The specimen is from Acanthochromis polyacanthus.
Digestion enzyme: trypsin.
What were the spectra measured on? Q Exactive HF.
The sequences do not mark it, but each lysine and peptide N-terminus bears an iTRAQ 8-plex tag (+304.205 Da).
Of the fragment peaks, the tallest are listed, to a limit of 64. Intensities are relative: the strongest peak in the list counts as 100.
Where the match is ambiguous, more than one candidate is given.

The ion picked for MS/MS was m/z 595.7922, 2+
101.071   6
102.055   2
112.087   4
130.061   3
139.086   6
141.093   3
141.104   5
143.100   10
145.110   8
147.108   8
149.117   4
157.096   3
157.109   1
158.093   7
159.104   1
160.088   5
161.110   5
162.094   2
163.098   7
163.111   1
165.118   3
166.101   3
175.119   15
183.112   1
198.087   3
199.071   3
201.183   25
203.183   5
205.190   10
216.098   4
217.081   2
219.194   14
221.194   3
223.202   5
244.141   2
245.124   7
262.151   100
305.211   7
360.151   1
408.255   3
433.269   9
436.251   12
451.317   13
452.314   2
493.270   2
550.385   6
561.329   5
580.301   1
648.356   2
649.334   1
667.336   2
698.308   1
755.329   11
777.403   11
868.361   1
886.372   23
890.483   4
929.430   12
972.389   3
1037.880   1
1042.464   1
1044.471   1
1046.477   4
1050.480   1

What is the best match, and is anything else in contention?
MGSSFDSR
Confidence: 99%

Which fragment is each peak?
Imm-R-17 (112.087); y1-18 (157.109); y1-17 (158.093); y1 (175.119); y2-18 (244.141); y2-17 (245.124); y2 (262.151); whole tag (305.211); y3-17 (360.151); a1 (408.255); b1 (436.251); b2 (493.270); b3 (580.301); b4 (667.336); y6 (698.308); y7 (755.329); b6 (929.430)